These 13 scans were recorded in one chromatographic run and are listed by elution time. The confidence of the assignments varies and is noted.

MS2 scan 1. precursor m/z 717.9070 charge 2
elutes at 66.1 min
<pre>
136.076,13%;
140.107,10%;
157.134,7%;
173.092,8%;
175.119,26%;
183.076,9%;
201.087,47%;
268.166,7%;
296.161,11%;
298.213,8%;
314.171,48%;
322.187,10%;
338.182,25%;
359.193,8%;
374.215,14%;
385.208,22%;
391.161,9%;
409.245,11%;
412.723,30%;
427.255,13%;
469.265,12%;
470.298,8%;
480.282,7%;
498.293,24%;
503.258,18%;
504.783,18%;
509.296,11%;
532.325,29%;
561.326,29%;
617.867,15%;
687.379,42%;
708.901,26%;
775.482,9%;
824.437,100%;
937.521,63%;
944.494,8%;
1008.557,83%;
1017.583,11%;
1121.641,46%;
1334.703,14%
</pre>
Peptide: EAILAIHK[Propionyl]EAQR 90%
PTMs: propionylation on K8
Mass error: +0.3 ppm
Matched intensity: 82%
Order taken from the database: E1-A2, A10-Q11
Labelled peaks: 175.119 y1, 374.215 y3, 503.258 y4, 687.379 y5, 824.437 y6, 412.723 y6++, 937.521 y7, 469.265 y7++, 1008.557 y8, 504.783 y8++, 1121.641 y9, 561.326 y9++, 617.867 y10++, 201.087 b2, 314.171 b3, 427.255 b4, 498.293 b5, 183.076 b2-H2O, 296.161 b3-H2O, 409.245 b4-H2O, 480.282 b5-H2O, 173.092 a2, 470.298 a5, 708.901 precursor-H2O++, 298.213 int(AIL), 322.187 int(HK[Propionyl]), 385.208 int(K[Propionyl]EA)

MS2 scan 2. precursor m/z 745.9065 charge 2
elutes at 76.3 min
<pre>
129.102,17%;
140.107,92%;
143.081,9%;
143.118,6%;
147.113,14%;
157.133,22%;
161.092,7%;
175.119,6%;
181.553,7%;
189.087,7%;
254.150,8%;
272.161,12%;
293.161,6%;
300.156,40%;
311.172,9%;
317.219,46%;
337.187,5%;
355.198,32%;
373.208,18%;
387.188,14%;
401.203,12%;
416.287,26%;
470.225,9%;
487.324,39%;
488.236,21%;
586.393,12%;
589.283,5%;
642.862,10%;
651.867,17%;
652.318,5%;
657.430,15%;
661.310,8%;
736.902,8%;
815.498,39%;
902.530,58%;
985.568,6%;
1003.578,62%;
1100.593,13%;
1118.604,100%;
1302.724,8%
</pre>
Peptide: TSK[Propionyl]DTSASAVAVGLK 90%
PTMs: propionylation on K3
Mass error: -0.2 ppm
Matched intensity: 79%
Order taken from the database: T1-S2, A7-S8, G13-L14
Labelled peaks: 147.113 y1, 317.219 y3, 416.287 y4, 487.324 y5, 586.393 y6, 657.430 y7, 815.498 y9, 902.530 y10, 1003.578 y11, 1118.604 y12, 1302.724 y13, 651.867 y13++, 189.087 b2, 373.208 b3, 488.236 b4, 589.283 b5, 129.102 y1-H2O, 985.568 y11-H2O, 1100.593 y12-H2O, 642.862 y13-H2O++, 355.198 b3-H2O, 470.225 b4-H2O, 161.092 a2, 736.902 precursor-H2O++, 254.150 int(SK[Propionyl]-H2O), 272.161 int(SK[Propionyl]), 300.156 int(K[Propionyl]D), 387.188 int(SK[Propionyl]D), 401.203 int(K[Propionyl]DT)

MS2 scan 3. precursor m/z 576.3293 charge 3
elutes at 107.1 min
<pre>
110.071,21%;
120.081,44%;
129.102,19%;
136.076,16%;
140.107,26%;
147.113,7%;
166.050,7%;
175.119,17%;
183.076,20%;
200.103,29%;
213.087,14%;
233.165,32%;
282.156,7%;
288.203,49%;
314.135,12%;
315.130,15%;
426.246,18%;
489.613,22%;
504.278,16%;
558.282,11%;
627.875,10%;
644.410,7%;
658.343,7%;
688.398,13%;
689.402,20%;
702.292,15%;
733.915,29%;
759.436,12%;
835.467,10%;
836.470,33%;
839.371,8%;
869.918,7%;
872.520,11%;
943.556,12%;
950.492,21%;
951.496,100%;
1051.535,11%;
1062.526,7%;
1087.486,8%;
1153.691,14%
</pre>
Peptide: LFPDTPLALDANK[Propionyl]KK 55% / LFPDTPLALDANKK[Propionyl]K 35%
Labelled peaks under the best match: 147.113 y1, 644.410 y5, 759.436 y6, 872.520 y7, 943.556 y8, 1153.691 y10, 627.875 y11++, 733.915 y13++, 489.613 y13+++, 129.102 y1-H2O, 233.165 a2, 314.135 int(PDT), 120.081 imm(F)

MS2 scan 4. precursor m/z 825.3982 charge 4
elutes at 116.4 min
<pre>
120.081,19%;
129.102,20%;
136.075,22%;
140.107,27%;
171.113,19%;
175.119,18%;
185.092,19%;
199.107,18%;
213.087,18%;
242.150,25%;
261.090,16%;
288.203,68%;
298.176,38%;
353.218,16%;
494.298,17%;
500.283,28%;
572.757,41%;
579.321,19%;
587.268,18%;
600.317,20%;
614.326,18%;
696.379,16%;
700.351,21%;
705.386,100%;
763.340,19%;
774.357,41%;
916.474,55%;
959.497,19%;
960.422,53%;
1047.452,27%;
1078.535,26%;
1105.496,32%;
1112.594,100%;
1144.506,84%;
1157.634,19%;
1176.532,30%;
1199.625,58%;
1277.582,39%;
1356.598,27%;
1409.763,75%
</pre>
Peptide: TPSSDVLVFDYTKHPAK[Propionyl]PDPSGEC[Carbamidomethyl]NPDLR 20% / TPSSDVLVFDYTK[Propionyl]HPAKPDPSGEC[Carbamidomethyl]NPDLR 15%
Labelled peaks under the best match: 175.119 y1, 288.203 y2, 500.283 y4, 614.326 y5, 774.357 y6, 960.422 y8, 1047.452 y9, 1144.506 y10, 572.757 y10++, 1356.598 y12, 199.107 b2, 587.268 b6, 700.351 b7, 171.113 a2, 353.218 int(PAK[Propionyl]), 120.081 imm(F), 136.075 imm(Y)

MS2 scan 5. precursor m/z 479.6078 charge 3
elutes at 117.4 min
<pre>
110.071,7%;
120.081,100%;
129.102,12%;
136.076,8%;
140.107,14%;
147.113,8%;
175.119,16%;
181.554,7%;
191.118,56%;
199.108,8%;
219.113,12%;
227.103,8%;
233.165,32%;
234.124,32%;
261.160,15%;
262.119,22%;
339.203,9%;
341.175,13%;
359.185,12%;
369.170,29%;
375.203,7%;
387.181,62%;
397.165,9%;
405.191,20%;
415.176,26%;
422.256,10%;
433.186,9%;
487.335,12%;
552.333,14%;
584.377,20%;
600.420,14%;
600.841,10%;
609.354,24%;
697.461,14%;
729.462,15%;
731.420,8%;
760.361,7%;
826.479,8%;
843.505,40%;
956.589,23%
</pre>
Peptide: AFNFLNEIK[Propionyl]KR picked at isotope +1 40% / AFNFLNEIKK[Propionyl]R picked at isotope +1 35%
Labelled peaks under the best match: 175.119 y1, 487.335 y3, 600.420 y4, 729.462 y5, 843.505 y6, 422.256 y6++, 956.589 y7, 552.333 y8++, 609.354 y9++, 219.113 b2, 826.479 y6-NH3, 600.841 y9-NH3++, 191.118 a2, 233.165 int(FL-CO), 234.124 int(FN-CO), 261.160 int(FL), 262.119 int(FN), 375.203 int(NFL), 120.081 imm(F)

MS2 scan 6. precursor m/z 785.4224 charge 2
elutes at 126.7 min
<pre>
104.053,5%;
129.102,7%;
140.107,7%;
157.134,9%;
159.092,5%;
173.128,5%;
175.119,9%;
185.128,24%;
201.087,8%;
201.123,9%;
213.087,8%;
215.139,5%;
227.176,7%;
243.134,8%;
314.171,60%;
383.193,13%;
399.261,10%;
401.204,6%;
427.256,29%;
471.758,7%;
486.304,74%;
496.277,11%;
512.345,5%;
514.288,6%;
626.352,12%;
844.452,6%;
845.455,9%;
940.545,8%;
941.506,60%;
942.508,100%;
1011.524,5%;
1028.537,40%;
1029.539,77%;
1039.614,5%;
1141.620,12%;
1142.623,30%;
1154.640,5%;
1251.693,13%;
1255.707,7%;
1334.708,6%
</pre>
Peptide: VSMPDVDLNLK[Propionyl]GPK picked at isotope +1 25% / VSMPDVDLNLKGPK[Propionyl] picked at isotope +1 15%
Labelled peaks under the best match: 940.545 y8, 1039.614 y9, 1154.640 y10, 1251.693 y11, 626.352 y11++, 129.102 y1-H2O, 104.053 imm(M)

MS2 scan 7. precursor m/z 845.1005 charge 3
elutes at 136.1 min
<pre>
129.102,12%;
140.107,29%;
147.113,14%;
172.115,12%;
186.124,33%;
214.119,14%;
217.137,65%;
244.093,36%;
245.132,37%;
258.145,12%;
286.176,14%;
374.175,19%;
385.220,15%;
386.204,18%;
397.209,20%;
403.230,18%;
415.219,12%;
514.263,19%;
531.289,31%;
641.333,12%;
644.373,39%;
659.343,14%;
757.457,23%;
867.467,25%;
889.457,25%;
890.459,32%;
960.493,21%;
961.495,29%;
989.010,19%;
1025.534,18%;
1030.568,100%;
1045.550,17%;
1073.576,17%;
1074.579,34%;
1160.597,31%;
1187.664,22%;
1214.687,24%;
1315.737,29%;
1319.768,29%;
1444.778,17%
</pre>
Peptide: NVTELNEPLSNEERN[Deamidated]LLSVAYK 30% / NVTELNEPLSN[Deamidated]EERNLLSVAYK 20%
Labelled peaks under the best match: 147.113 y1, 867.467 y15++, 989.010 y17++, 1045.550 y18++, 1160.597 y20++, 214.119 b2, 129.102 y1-H2O, 186.124 a2

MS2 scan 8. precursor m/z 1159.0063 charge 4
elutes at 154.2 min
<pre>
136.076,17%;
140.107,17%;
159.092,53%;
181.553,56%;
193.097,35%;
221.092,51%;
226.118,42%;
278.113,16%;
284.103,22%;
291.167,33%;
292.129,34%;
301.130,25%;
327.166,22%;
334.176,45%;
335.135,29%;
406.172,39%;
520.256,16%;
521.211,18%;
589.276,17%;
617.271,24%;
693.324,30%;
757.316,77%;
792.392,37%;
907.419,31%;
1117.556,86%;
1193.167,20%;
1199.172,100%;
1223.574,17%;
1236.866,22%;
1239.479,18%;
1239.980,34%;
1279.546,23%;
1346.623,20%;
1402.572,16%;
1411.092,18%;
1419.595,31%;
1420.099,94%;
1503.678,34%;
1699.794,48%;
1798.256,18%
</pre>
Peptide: no confident match

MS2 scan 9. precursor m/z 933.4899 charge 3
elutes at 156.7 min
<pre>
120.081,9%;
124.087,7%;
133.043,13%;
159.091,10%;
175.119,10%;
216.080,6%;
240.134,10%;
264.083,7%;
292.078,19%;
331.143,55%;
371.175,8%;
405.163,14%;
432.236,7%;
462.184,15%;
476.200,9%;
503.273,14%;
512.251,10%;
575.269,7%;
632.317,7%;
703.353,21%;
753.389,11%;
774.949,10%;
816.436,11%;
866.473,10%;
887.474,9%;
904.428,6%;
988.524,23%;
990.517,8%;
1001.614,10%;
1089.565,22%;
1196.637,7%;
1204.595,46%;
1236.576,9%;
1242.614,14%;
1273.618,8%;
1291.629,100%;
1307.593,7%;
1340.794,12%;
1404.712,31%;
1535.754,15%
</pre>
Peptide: unassigned

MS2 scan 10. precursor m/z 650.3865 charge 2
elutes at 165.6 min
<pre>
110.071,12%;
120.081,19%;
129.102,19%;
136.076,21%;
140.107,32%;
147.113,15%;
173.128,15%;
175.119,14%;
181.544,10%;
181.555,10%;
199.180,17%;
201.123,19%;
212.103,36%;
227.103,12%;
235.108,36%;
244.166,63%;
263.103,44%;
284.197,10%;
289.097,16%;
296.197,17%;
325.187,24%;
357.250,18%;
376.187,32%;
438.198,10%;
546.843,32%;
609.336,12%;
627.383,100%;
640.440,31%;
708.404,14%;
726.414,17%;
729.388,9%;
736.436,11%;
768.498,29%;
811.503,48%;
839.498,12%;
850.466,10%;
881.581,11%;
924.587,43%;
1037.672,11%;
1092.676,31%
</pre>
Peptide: DFLLK[Propionyl]PELLR 90%
PTMs: propionylation on K5
Mass error: -1.1 ppm
Matched intensity: 37%
Order taken from the database: D1-F2, P6-L9
Labelled peaks: 175.119 y1, 627.383 y5, 811.503 y6, 924.587 y7, 1037.672 y8, 263.103 b2, 376.187 b3, 235.108 a2, 120.081 imm(F)

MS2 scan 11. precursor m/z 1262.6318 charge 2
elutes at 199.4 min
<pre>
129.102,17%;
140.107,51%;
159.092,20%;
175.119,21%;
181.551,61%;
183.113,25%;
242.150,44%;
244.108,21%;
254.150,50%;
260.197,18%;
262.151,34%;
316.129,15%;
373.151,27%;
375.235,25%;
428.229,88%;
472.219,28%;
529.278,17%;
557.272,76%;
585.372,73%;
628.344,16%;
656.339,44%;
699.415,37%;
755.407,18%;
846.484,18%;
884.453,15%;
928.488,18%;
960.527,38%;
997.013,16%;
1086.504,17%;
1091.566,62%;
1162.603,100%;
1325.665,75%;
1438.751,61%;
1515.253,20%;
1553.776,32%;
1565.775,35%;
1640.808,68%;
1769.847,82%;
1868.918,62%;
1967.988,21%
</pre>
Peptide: K[Propionyl]GWEVVESDLYAMNFNPIISR 55% / [Propionyl]-KGWEVVESDLYAMNFNPIISR 30%
Labelled peaks under the best match: 175.119 y1, 262.151 y2, 375.235 y3, 585.372 y5, 699.415 y6, 846.484 y7, 960.527 y8, 1091.566 y9, 1162.603 y10, 1325.665 y11, 1438.751 y12, 1553.776 y13, 1640.808 y14, 1769.847 y15, 1868.918 y16, 1967.988 y17, 242.150 b2, 428.229 b3, 557.272 b4, 656.339 b5, 755.407 b6, 884.453 b7, 1086.504 b9, 529.278 a4, 628.344 a5, 244.108 int(GW), 316.129 int(WE), 373.151 int(GWE), 472.219 int(GWEV), 159.092 imm(W)

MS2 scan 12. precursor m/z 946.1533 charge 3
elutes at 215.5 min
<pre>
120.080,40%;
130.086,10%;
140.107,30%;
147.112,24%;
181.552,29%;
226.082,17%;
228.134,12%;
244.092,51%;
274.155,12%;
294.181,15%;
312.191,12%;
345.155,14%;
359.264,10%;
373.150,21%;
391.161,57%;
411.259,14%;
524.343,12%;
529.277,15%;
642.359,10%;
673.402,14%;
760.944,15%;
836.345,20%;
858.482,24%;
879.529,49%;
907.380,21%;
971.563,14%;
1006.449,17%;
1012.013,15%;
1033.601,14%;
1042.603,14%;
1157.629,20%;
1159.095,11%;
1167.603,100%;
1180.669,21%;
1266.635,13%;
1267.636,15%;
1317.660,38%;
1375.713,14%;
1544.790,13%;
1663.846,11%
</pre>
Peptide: WLDLK[Propionyl]DNPLDPVLAK[Propionyl]VAGDC[Carbamidomethyl]LDEK 30%
Labelled peaks: 147.112 y1, 836.345 y7, 907.380 y8, 1006.449 y9, 1266.635 b10, 130.086 y1-NH3, 1267.636 b10 M+1

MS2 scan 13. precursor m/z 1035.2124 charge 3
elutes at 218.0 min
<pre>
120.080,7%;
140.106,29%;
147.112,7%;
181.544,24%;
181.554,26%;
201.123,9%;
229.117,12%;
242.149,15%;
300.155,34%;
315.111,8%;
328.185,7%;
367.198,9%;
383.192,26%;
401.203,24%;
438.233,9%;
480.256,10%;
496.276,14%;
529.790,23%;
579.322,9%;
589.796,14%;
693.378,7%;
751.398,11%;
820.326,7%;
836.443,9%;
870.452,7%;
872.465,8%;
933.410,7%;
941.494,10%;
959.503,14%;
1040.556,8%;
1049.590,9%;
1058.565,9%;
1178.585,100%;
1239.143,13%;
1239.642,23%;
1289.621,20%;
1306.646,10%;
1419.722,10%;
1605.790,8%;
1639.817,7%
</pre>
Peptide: DK[Propionyl]TISSSLAVVDLIDAIQPGC[Carbamidomethyl]INYDLVK 40%
Labelled peaks: 147.112 y1, 751.398 y6, 1178.585 y10, 589.796 y10++, 1306.646 y11, 1419.722 y12, 1605.790 y14, 300.155 b2, 401.203 b3, 959.503 b9, 480.256 b9++, 1058.565 b10, 529.790 b10++, 579.322 b11++, 693.378 b13++, 1040.556 b20++, 367.198 y6-H2O++, 1289.621 y11-NH3, 383.192 b3-H2O, 496.276 b4-H2O, 870.452 b8-H2O, 941.494 b9-H2O, 201.123 int(IS), 229.117 int(DL), 242.149 int(IQ), 315.111 int(PGC[Carbamidomethyl]), 328.185 int(VDL)

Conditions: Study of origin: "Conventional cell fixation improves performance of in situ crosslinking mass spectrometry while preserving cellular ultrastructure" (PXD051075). Species listed for the study: Escherichia coli and Homo sapiens. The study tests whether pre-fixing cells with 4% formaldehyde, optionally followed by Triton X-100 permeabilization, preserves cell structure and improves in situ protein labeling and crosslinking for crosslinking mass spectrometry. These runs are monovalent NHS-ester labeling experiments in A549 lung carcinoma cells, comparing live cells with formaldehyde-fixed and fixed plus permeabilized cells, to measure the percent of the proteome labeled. Experimental condition: strain: A549; material: cells; treatment: no fixation; dose: 1 mM labeling reagent; time: 30 min labeling; medium: Ham's F-12K with 10% FBS. Digestion enzyme: trypsin. Instrument used: Orbitrap Eclipse. Fragmentation used: HCD.